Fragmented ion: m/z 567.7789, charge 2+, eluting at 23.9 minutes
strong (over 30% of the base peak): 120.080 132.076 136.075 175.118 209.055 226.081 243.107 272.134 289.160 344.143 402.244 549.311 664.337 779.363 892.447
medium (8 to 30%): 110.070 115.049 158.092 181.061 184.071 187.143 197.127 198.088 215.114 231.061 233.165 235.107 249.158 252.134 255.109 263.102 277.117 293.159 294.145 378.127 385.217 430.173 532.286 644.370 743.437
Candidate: NQIDDFLNR
Confidence: very high
Alternatives: nothing close
Modified residues: none | Formula: C48H75N15O17 | Share of listed intensity explained: 63% | Bonds covered: 7 of 8 | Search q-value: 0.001 | Source protein: Tegument antigen (CSKR_100329, A0A8T1MJ79)
Marked peaks:
120.080  immonium F
158.092  y1-NH3
175.118  y1
215.114  a2
226.081  b2-NH3
231.061  internal DD
235.107  internal DF-CO
243.107  b2
263.102  internal DF
272.134  y2-NH3
289.160  y2
344.143  internal IDD
378.127  internal DDF
385.217  y3-NH3
402.244  y3
532.286  y4-NH3
549.311  y4
664.337  y5
779.363  y6
892.447  y7

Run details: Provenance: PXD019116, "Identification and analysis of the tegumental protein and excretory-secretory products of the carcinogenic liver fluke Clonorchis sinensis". Organisms in this study: Rattus norvegicus and Clonorchis sinensis. Experimental condition: time: adult stage. Peptides were produced with trypsin as the protease. Instrument for these spectra: LTQ Orbitrap Elite.